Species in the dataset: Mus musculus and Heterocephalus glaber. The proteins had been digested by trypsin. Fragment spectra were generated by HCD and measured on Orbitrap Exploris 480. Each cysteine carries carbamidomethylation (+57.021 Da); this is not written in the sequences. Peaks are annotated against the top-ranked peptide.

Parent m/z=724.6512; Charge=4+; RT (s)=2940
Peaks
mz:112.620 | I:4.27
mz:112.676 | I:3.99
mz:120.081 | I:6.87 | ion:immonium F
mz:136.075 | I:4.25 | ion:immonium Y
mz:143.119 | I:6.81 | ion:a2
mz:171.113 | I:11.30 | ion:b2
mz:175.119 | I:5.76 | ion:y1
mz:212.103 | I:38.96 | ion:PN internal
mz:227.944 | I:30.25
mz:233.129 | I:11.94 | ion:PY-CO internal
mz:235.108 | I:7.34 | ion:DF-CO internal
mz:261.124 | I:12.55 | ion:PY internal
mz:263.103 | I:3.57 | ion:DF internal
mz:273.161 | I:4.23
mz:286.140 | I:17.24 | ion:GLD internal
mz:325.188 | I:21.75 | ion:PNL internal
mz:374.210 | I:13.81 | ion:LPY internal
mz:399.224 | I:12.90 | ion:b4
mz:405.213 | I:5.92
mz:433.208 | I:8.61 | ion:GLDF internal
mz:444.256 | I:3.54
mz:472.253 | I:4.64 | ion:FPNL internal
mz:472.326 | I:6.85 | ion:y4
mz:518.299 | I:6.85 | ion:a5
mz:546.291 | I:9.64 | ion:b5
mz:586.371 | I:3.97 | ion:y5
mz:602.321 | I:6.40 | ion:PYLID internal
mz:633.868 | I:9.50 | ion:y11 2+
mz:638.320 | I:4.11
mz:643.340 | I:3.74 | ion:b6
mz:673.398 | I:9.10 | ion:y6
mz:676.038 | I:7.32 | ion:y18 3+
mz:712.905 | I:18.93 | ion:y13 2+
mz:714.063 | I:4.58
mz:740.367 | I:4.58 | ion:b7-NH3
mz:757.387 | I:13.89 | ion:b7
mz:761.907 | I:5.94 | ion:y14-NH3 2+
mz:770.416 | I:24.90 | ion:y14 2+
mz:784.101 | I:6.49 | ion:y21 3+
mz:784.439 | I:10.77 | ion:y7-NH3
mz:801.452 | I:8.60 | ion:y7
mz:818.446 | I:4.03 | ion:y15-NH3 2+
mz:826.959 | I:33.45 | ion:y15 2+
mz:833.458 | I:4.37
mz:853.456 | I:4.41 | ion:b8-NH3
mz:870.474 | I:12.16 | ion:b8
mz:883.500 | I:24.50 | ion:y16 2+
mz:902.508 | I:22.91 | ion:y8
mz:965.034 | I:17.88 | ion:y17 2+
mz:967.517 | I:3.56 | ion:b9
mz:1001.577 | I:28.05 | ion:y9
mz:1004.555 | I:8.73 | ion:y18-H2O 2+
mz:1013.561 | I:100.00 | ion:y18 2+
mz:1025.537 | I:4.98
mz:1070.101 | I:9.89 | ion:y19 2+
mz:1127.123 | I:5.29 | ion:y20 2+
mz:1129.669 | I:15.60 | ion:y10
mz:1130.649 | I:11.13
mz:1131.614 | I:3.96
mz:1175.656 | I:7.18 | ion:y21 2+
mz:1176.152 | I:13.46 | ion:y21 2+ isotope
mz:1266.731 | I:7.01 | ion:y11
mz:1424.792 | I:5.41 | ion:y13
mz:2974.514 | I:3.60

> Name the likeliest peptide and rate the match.
#1 LGLDFPNLPYLIDGTHKVTQSNAILR	almost certain, 98%

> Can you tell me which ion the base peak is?
The peak at m/z 1013.561 is y18 2+: the last 18 residues (PYLIDGTHKVTQSNAILR), charge 2+.